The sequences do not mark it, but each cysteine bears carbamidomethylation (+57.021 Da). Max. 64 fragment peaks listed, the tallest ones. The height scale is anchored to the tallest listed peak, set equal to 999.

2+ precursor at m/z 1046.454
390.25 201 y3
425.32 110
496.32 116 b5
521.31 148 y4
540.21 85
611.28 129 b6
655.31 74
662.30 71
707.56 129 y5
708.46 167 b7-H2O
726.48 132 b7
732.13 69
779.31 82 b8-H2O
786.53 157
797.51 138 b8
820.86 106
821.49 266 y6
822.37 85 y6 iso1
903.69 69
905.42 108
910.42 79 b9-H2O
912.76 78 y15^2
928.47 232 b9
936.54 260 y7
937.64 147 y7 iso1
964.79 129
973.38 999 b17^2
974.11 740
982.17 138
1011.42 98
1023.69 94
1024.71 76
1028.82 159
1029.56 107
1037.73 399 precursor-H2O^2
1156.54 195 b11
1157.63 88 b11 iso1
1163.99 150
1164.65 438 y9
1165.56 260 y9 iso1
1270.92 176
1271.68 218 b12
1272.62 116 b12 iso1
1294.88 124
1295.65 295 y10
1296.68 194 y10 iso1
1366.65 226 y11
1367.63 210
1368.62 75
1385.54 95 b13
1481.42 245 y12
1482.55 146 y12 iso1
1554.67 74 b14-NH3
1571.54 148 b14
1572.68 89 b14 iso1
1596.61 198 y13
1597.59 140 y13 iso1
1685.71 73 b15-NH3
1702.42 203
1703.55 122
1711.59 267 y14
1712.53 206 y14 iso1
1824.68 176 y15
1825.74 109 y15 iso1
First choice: APVIDDDAMIDDNWMKDQ
Match confidence: 0.99
Modifications: none; Matched intensity: 69%; Cleavages seen: 13 of 17; Source protein: DNA-directed RNA polymerase subunit beta' (rpoC2, B1XHW1); Observed mass: 2090.893 Da; Order not fixed by the main ion series: A1-V3, I10-D11, K16-D17

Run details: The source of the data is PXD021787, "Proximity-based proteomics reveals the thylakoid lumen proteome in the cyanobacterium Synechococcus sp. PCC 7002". Species listed for the study: Synechococcus sp. and Picosynechococcus sp. PCC 7002. Conditions of this sample: strain: PCC 7002; material: cells; medium: A+ medium, 37 °C, continuous light; treatment: biotin-phenol 2.5 mM 30 min then H2O2 10 mM 1 min (APEX2 labelling); extract: streptavidin enrichment of biotinylated proteins, on-bead trypsin digest. Digestion was done with trypsin. Acquisition was done on Q Exactive HF-X. Fragment m/z values are accurate only to about 0.5.